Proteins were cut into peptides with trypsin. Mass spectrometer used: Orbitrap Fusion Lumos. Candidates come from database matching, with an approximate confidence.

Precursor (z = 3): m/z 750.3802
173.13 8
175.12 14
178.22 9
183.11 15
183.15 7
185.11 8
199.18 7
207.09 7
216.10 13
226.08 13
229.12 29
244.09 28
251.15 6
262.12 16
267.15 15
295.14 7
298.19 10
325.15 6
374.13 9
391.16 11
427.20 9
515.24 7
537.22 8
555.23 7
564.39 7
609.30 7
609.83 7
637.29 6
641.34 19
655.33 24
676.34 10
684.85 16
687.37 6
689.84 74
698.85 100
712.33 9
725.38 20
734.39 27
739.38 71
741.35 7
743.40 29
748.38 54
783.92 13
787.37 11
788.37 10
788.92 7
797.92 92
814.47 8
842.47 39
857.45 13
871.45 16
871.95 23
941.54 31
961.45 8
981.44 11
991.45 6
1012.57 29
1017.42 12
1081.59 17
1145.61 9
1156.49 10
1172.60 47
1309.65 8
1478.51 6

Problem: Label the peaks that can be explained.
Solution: b7 = 743.40 | b8 +V = 842.47 | b9 +V = 941.54 | b10 +A = 1012.57 | b11 +C(+57.02) = 1172.60 | b12 2+ +H = 655.33 | b13 2+ +S = 698.85 | b14 2+ +V = 748.38 | b15 2+ +V = 797.92 | b16 2+ +F = 871.45 | y2-H2O = 229.12 | y5-H2O = 637.29 | b13-H2O 2+ = 689.84 | b14-H2O 2+ = 739.38 | b15-H2O 2+ = 788.92 | a8 = 814.47 | internal-NE-CO = 216.10 | internal-NE-H2O = 226.08 | internal-NE = 244.09 | internal-FN = 262.12 | internal-FF-CO = 267.15 | internal-FF = 295.14 | internal-FNE = 391.16 | b16 2+ isotope = 871.95

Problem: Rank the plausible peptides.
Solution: LRTETAAVVAC(+57.02)HSVVFFNEV
Chance of being right: 99%